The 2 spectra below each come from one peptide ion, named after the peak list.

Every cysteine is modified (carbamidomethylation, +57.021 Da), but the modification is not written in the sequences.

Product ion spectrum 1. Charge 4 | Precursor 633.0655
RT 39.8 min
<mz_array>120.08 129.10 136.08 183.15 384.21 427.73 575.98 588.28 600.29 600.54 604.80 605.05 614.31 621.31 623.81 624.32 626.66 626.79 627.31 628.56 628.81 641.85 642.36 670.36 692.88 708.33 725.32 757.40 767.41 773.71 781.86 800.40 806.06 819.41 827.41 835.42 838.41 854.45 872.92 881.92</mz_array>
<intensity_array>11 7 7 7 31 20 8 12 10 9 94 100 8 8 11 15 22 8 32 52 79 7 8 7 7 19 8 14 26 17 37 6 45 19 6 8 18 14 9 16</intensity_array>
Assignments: {"y(6)": 670.36, "y(7) +P": 767.41, "y(7) 2+": 384.21, "y(8) +S": 854.45, "y(8) 2+": 427.73, "y(19) 3+": 773.71, "y(20) 3+ +P": 806.06, "y(20) 4+": 604.80, "b(10) 2+": 626.79, "b(11) 2+ +Y": 708.33, "b(12) 2+ +F": 781.86, "b(13) 2+ +I": 838.41, "b(14) 2+ +S": 881.92, "b(14) 3+": 588.28, "b(14)-H2O 2+": 872.92, "a(2)": 183.15, "p-H2O 4+": 628.56, "p-NH3 4+": 628.81, "Imm-F": 120.08, "Imm-Y": 136.08, "y(20) 4+ isotope": 605.05}
Likeliest peptide: IPDTRVHCCLYFISPTGHSLR - 90%

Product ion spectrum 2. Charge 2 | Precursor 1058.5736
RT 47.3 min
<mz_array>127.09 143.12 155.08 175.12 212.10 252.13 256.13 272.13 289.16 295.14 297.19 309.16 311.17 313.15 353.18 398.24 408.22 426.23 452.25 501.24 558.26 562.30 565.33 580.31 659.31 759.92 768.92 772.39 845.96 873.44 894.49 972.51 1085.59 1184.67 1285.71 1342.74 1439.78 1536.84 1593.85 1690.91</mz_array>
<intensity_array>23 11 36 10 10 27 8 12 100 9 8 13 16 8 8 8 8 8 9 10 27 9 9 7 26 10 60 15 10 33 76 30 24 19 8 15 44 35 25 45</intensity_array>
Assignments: {"y(1) +R": 175.12, "y(2) +N": 289.16, "y(4) +PD": 501.24, "y(5) +G": 558.26, "y(6) +T": 659.31, "y(7) +L": 772.39, "y(8) +T": 873.44, "y(9) +V": 972.51, "y(10) +I": 1085.59, "y(11) +V": 1184.67, "y(12) +T": 1285.71, "y(13) +G": 1342.74, "y(14) +P": 1439.78, "y(15) +P": 1536.84, "y(15) 2+": 768.92, "y(16) +G": 1593.85, "y(17) +P": 1690.91, "y(17) 2+": 845.96, "y(18) 2+ +P": 894.49, "b(5)": 426.23, "b(7) +PG": 580.31, "y(2)-NH3": 272.13, "y(15)-H2O 2+": 759.92, "b(4)-H2O": 311.17, "b(5)-H2O": 408.22, "b(7)-H2O": 562.30, "a(2)": 143.12, "a(5)": 398.24, "internal GP-CO": 127.09, "internal GP": 155.08, "internal GPP": 252.13, "internal TGP": 256.13, "internal GPPG": 309.16, "internal TGPP": 353.18, "internal PPGTV": 452.25, "internal PPGTVI": 565.33}
Likeliest peptide: GLTGPPGPPGTVIVTLTGPDNR - 99%

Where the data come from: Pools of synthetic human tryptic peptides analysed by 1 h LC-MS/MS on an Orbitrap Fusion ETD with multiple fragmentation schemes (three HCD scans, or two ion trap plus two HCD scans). The fragments were produced by HCD. No biological sample was used; the peptides were synthesised.